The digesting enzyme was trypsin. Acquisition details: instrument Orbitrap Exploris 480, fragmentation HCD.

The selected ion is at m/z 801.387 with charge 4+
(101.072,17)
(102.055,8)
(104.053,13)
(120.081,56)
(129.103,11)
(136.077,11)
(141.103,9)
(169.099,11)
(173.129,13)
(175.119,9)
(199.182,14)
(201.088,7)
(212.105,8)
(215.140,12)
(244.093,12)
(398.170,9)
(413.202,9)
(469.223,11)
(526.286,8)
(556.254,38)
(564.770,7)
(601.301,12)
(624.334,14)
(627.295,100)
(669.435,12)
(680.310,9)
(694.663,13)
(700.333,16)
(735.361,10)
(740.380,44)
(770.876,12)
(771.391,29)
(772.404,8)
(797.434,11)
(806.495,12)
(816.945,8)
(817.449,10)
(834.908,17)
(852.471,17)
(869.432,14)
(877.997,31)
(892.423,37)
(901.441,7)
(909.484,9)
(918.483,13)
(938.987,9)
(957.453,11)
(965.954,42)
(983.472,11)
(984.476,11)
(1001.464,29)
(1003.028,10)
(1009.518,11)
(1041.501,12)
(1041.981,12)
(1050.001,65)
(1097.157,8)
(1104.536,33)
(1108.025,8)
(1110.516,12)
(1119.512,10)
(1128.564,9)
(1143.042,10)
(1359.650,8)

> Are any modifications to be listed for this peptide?
No modification to report.

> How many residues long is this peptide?
Length: 28 residues.

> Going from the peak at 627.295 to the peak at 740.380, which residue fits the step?
A residue mass of 113.084, that of leucine or isoleucine (L/I), matches the observed gap of 113.085.

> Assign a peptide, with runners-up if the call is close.
LIGPQDFFADPAFDQARQMANEIASYMR - high, 99%

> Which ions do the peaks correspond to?
627.295 -> y5; 1050.001 -> y18^2; 120.081 -> imm. F; 740.380 -> y6; 965.954 -> y16^2; 556.254 -> y4; 892.423 -> y15^2; 1104.536 -> b10; 771.391 -> b7; 1001.464 -> y17^2; 834.908 -> y14^2; 101.072 -> imm. Q; 700.333 -> y18^3; 199.182 -> a2; 624.334 -> b6; 869.432 -> y7; 918.483 -> b8; 104.053 -> imm. M; 244.093 -> internal QD; 1041.501 -> y18-NH3^2; 770.876 -> y13^2; 1110.516 -> b20^2; 984.476 -> y8 M+1; 469.223 -> y3; 957.453 -> y16-NH3^2; 136.077 -> imm. Y; 169.099 -> internal PA; 983.472 -> y8; 1009.518 -> b18^2; 1143.042 -> y20^2; 735.361 -> y12^2; 141.103 -> internal PA-CO; 175.119 -> y1; 398.170 -> internal GPQD; 102.055 -> imm. E; 901.441 -> b8-NH3